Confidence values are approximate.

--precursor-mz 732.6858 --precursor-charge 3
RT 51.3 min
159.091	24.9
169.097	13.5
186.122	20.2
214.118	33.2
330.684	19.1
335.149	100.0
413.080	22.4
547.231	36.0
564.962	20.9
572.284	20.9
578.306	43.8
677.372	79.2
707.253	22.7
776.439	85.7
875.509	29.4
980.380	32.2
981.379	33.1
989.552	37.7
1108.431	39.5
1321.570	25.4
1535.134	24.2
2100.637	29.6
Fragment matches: y2 (335.15); b7 (776.44); b6 (677.37); b5 (578.31); y9 (1108.43); b9 (989.55); y4 (547.23); int VN (214.12); y7 M+1 (981.38); y7 (980.38); b8 (875.51); W immonium (159.09); y5 (707.25); int VN-CO (186.12)
Peptide call: IAH[Carbamidomethyl]QAVVVNVGASWC[Carbamidomethyl]PDC[Carbamidomethyl]R
Probability correct: 35%
Also possible: [Carbamidomethyl]-IAHQAVVVNVGASWC[Carbamidomethyl]PDC[Carbamidomethyl]R, probability 30%; something unlisted, probability 35%

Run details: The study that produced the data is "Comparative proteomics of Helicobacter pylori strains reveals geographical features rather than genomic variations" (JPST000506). Recorded for this sample: organism: Helicobacter pylori. Proteolysis: trypsin.